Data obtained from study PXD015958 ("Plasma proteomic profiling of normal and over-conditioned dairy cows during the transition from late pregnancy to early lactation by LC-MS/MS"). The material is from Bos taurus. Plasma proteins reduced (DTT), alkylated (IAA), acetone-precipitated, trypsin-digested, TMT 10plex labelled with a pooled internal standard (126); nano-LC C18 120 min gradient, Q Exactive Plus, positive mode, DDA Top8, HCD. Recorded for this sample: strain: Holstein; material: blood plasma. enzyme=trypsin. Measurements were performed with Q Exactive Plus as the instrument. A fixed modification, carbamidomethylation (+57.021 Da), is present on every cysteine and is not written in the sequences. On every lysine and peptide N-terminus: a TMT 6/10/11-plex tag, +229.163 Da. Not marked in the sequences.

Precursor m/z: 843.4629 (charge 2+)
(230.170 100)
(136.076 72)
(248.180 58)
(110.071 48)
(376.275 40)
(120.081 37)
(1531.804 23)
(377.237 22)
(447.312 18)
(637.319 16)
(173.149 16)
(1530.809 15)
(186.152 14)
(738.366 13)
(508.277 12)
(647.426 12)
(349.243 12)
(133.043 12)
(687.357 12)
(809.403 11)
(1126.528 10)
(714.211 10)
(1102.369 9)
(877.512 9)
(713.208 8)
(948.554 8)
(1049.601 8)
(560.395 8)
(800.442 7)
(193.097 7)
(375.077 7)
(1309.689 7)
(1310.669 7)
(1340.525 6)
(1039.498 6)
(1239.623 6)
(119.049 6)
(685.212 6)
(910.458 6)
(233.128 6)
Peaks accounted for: imm F 120.081, tag ion 230.170, a_1 349.243, y_1 376.275, b_1 377.237, y_2 447.312, b_2 508.277, y_3 560.395, b_3 637.319, y_4 647.426, b_4 738.366, b_5 809.403, y_6 877.512, b_6 910.458, y_7 948.554, b_7 1039.498, y_8 1049.601, b_8 1126.528, y_10 1309.689
Possible peptides:
1) FMETATESLAK [99%]
Modified residues: only the fixed ones
Chemical formula: C69[13C]8H126N14[15N]2O23S
Calculated monoisotopic mass: 1684.9112 Da
Precursor mass error: +0.1 ppm
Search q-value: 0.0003
Protein match: Fetuin-B (FETUB, Q58D62)
Species: Bos taurus